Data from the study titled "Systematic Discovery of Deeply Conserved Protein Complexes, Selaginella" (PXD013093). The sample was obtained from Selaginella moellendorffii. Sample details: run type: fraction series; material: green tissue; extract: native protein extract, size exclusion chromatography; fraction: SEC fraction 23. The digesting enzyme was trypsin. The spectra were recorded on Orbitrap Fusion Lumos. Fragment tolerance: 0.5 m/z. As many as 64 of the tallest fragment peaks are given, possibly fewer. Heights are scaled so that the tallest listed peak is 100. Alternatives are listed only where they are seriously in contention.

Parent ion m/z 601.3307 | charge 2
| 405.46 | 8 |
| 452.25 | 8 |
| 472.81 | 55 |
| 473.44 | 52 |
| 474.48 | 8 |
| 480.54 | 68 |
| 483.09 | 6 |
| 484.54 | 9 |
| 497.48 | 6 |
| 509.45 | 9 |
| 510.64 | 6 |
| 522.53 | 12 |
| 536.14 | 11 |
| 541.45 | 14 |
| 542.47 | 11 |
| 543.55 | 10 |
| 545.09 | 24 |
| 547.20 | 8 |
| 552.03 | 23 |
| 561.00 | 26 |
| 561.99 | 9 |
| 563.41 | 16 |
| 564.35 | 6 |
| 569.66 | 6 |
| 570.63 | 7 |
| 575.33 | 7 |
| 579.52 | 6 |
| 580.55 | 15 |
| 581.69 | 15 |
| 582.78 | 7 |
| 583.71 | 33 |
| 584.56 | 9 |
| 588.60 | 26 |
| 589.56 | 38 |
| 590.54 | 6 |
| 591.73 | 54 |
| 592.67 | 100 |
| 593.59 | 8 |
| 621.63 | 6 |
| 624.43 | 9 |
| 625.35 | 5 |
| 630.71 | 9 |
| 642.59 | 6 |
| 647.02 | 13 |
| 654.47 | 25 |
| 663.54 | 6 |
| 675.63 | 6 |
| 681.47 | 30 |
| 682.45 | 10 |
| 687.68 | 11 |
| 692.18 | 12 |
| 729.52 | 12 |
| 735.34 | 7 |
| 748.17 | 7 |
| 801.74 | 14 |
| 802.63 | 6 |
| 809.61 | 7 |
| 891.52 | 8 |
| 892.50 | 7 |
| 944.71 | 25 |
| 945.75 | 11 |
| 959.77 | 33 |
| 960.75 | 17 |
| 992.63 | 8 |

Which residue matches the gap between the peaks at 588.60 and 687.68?
They sit 99.08 apart, and that matches valine (V) (residue mass 99.07).

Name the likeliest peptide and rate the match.
LEGTNVDLGKR (confident)

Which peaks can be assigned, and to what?
592.67 → prec-H2O^2+
480.54 → y9^2+
473.44 → y4
959.77 → y9
588.60 → y5
545.09 → y10^2+
960.75 → y9 iso1
801.74 → y7
729.52 → b7
687.68 → y6
452.25 → y8^2+
474.48 → y4 iso1
570.63 → y5-H2O
802.63 → y7 iso1
497.48 → b5-H2O

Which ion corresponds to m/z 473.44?
The ion y4 gives the peak at m/z 473.44; it corresponds to the last 4 residues (LGKR), charge 1+.

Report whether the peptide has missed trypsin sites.
The enzyme failed to cut after K10, giving a count of 1.

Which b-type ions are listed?
b7.

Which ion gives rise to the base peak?
mz=592.67; ion=prec-H2O^2+; description=the whole peptide after loss of water